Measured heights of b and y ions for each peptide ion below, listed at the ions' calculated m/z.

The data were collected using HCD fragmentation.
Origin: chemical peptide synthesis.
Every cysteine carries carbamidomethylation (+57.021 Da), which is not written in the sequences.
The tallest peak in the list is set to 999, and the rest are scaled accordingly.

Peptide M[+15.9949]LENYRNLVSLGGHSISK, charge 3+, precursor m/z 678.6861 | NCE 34
147.113 260 y1
234.145 300 y2
261.127 290 b2
343.185 70 y7^2
347.229 70 y3
390.169 180 b3
399.727 90 y8^2
412.192 70 b6^2
443.243 90 y9^2
469.213 450 b7^2
504.212 60 b4
525.755 240 b8^2
571.320 130 y5
575.290 50 b9^2
618.806 50 b10^2
628.341 140 y6
684.391 60 y13^2
685.363 739 y7
765.923 70 y14^2
798.447 220 y8
822.944 220 y15^2
844.415 50 b15^2
885.479 999 y9
887.466 480 y16^2
937.420 310 b7
944.008 110 y17^2
984.547 170 y10
1050.504 290 b8
1149.572 80 b9
1236.604 60 b10

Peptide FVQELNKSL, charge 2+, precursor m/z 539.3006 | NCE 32
132.102 388 y1
247.144 999 b2
287.682 94 y5^2
347.229 670 y3
375.203 435 b3
416.232 129 y7^2
461.272 787 y4
465.766 35 y8^2
473.753 35 b8^2
504.245 294 b4
574.356 576 y5
617.329 94 b5
703.398 623 y6
731.372 47 b6
831.457 764 y7
859.467 12 b7
930.525 141 y8
946.499 118 b8

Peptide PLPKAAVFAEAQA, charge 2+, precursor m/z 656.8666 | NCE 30
211.144 999 b2
218.114 734 y2
289.151 316 y3
412.755 82 b8^2
448.274 438 b9^2
507.329 102 b5
512.795 856 b10^2
548.313 296 b11^2
551.798 194 y11^2
578.366 224 b6
612.343 173 b12^2
677.434 438 b7
824.503 418 b8
895.540 479 b9
1024.583 612 b10
1095.620 734 b11
1102.589 357 y11

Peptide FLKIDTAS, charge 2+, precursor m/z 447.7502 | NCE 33
106.050 999 y1
177.087 220 y2
261.160 210 b2
309.186 30 b5^2
359.710 60 b6^2
389.255 90 b3
393.162 20 y4
395.229 10 b7^2
502.339 140 b4
506.246 10 y5
617.366 210 b5
634.341 440 y6
718.413 350 b6
747.425 100 y7
789.451 90 b7

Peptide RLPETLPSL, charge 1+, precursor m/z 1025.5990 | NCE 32
270.192 440 b2
316.187 400 y3
429.271 110 y4
496.288 999 b4
597.336 260 b5
710.420 569 b6
756.414 300 y7
869.498 110 y8
894.504 350 b8

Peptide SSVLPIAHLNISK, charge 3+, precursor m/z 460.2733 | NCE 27
147.113 30 y1
175.071 130 b2
234.145 40 y2
274.140 80 b3
356.211 20 y6^2
391.730 40 y7^2
448.272 40 y8^2
461.272 20 y4
496.798 999 y9^2
553.340 300 y10^2
574.356 40 y5
602.874 50 y11^2
646.390 30 y12^2
711.415 60 y6
782.452 120 y7
895.536 40 y8
992.589 100 y9

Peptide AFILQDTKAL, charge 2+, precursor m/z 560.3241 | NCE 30
132.102 120 y1
203.139 120 y2
219.113 999 b2
331.234 130 y3
332.197 589 b3
338.187 40 y6^2
394.729 80 y7^2
432.282 160 y4
445.281 90 b4
451.271 60 y8^2
524.805 10 y9^2
547.309 240 y5
573.340 20 b5
675.367 450 y6
688.366 10 b6
788.451 679 y7
901.535 310 y8
917.509 20 b8
988.546 70 b9
1048.604 20 y9

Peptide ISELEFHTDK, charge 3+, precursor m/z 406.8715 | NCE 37
147.113 430 y1
201.123 130 b2
250.627 70 y4^2
262.140 300 y2
324.161 70 y5^2
330.166 160 b3
363.187 999 y3
388.682 20 y6^2
445.224 60 y7^2
500.246 779 y4
647.315 569 y5
776.357 430 y6
889.441 290 y7

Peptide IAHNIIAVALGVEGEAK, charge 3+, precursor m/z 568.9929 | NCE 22
147.113 20 y1
185.128 30 b2
218.150 30 y2
316.666 20 y6^2
331.703 10 b6^2
345.177 10 y7^2
367.221 50 b7^2
401.719 150 y8^2
404.214 100 y4
416.756 190 b8^2
437.237 50 y9^2
452.274 430 b9^2
486.772 30 y10^2
508.816 100 b10^2
533.257 140 y5
537.327 110 b11^2
549.314 40 b5
586.861 30 b12^2
632.325 180 y6
651.382 10 b13^2
662.398 40 b6
689.346 999 y7
733.436 170 b7
802.430 260 y8
832.504 170 b8
873.468 160 y9
903.541 410 b9
972.536 20 y10
1016.625 10 b10
1043.573 30 y11
1073.647 40 b11

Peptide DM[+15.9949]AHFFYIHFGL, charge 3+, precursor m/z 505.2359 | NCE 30
132.102 270 y1
189.123 290 y2
236.086 70 b4^2
263.070 160 b2
336.192 240 y3
375.203 180 y6^2
471.166 400 b4
473.251 999 y4
586.335 749 y5
589.758 110 b9^2
590.801 170 y9^2
618.234 220 b5
626.319 340 y10^2
699.837 110 y11^2
749.398 939 y6
765.302 200 b6
896.466 270 y7
928.366 210 b7
1041.450 300 b8
1043.535 150 y8